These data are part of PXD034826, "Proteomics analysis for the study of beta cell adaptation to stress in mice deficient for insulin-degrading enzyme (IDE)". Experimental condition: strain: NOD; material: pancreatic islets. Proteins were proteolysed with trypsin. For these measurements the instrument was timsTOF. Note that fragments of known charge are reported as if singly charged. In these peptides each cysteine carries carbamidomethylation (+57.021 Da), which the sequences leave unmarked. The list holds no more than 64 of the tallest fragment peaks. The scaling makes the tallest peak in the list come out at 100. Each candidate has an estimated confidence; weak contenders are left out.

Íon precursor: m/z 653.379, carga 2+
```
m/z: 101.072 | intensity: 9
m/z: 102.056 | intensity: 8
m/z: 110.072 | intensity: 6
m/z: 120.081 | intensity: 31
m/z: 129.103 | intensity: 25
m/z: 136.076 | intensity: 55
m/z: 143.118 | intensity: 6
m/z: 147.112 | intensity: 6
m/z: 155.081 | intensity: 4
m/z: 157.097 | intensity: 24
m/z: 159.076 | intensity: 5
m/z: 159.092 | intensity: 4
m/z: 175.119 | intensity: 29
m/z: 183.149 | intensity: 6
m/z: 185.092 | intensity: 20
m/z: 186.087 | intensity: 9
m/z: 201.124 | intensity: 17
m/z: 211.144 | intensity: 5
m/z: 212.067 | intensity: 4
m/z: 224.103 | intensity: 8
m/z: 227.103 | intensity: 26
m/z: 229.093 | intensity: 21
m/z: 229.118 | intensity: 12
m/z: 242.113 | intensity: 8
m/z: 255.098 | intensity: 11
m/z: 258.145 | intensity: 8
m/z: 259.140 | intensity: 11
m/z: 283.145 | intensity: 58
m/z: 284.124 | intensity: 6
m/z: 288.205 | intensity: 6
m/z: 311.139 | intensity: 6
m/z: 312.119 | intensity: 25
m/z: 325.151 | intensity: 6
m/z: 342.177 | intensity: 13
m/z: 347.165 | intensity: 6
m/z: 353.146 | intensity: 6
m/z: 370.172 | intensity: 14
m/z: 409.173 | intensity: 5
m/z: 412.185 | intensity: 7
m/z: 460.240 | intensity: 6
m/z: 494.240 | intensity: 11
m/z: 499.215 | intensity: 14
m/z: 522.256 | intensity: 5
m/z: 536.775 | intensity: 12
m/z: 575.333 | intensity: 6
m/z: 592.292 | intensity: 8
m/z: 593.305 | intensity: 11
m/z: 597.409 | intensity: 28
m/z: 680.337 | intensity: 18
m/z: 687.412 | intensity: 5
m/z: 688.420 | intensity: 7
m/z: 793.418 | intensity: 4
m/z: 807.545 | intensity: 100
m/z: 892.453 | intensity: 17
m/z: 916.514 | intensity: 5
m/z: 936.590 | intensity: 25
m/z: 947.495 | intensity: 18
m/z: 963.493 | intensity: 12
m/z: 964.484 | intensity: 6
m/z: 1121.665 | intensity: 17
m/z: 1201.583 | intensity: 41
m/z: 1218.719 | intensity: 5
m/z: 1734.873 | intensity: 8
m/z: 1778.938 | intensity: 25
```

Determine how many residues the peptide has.
Residue count: 12.

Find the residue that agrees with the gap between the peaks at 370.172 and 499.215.
The residue mass of glutamate (E) is 129.043, which matches the gap of 129.043.

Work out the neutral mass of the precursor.
With 1.00728 as the proton mass, (m/z − 1.00728) × 2 = 1304.743 Da.

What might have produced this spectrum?
SPGQEPIPIVLR
Confidence: high, 99%

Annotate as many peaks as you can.
y1 (175.119); y2 (288.205); y5 (597.409); y7 (807.545); y8 (936.590); y10 (1121.665); y11 (1218.719); b2 (185.092); b3 (242.113); b4 (370.172); b5 (499.215); b3-18 (224.103); b4-17 (353.146); a2 (157.097); a4 (342.177); PGQE internal (412.185); imm. Q (101.072); imm. E (102.056)

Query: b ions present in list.
b2, b3, b4 and b5.